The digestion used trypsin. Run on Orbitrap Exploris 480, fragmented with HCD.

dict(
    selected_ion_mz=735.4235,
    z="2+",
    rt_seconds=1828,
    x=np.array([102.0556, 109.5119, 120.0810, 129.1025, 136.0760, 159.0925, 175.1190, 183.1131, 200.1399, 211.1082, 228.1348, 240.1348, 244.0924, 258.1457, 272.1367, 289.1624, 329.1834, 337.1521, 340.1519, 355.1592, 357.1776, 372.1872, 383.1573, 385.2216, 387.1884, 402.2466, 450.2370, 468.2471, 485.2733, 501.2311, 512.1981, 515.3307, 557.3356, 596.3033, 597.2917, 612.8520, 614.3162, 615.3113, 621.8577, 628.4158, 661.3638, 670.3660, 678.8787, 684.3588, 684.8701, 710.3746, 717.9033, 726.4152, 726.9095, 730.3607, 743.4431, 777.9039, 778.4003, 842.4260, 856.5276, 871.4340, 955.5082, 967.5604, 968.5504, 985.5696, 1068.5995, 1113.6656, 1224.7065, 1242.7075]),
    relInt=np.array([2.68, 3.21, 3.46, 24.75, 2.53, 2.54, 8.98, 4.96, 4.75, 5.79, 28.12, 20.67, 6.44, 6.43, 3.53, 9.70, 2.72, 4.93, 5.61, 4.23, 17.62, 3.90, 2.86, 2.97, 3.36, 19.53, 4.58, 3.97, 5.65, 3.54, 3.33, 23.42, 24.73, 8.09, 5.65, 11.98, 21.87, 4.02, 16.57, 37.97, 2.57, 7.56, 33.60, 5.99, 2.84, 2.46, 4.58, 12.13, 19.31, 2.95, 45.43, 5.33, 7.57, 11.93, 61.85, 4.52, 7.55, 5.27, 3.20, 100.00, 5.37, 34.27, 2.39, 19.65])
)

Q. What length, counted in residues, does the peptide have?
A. Residues: 12.

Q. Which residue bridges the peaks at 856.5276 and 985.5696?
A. Delta = 129.0420; match: glutamate (E) (residue mass 129.0426).

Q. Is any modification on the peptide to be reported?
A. No modifications to list.

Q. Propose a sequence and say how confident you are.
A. LNEKELDIILNR
ID confidence: 99%
Close rivals: none

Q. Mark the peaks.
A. immonium E = 102.06 | y1 = 175.12 | a2 = 200.14 | b2-NH3 = 211.11 | b2 = 228.13 | internal EK-H2O = 240.13 | internal NE = 244.09 | internal EK = 258.15 | y2-NH3 = 272.14 | y2 = 289.16 | a3 = 329.18 | b3-NH3 = 340.15 | b3 = 357.18 | internal NEK = 372.19 | y3-NH3 = 385.22 | internal EKE = 387.19 | y3 = 402.25 | b4-NH3 = 468.25 | b4 = 485.27 | internal NEKE = 501.23 | y4 = 515.33 | y9^2 = 557.34 | b5-H2O = 596.30 | b5-NH3 = 597.29 | y10-H2O^2 = 612.85 | b5 = 614.32 | y10^2 = 621.86 | y5 = 628.42 | y11-NH3^2 = 670.37 | y11^2 = 678.88 | b6-NH3 = 710.37 | parent-H2O^2 = 726.42 | parent-NH3^2 = 726.91 | y6 = 743.44 | b7 = 842.43 | y7 = 856.53 | b8 = 955.51 | y8-H2O = 967.56 | y8-NH3 = 968.55 | y8 = 985.57 | b9 = 1068.60 | y9 = 1113.67 | y10-H2O = 1224.71 | y10 = 1242.71